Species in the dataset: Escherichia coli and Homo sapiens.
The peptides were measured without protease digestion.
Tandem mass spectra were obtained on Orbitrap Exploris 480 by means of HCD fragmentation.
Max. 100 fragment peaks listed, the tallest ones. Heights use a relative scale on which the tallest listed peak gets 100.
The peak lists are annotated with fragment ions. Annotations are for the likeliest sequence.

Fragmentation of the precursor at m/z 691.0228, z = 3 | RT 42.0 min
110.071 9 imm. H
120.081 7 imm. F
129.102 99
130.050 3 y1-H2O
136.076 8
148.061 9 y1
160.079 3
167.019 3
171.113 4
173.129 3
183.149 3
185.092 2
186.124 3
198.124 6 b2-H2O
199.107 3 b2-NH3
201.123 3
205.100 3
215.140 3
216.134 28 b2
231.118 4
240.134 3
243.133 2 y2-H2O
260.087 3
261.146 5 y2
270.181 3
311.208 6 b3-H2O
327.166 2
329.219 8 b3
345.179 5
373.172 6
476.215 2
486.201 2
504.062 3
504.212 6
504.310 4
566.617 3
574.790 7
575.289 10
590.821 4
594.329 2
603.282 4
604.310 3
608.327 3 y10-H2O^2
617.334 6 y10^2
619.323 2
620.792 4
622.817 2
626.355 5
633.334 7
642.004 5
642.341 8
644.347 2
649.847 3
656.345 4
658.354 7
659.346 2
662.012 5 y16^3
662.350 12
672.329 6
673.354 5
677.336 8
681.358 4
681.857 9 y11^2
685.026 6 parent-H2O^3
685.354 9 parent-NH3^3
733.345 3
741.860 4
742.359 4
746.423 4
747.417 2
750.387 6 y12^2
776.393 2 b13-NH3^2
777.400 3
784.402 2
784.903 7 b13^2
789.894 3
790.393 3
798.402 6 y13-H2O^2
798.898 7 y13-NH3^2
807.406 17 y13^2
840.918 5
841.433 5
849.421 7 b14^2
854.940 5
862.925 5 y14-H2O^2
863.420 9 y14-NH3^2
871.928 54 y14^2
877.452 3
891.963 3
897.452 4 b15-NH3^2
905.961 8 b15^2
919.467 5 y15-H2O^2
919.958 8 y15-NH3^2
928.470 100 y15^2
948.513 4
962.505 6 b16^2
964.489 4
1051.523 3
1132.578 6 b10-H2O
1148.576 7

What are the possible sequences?
1. SKIENHEGVRRFDEILE (prob. 0.99)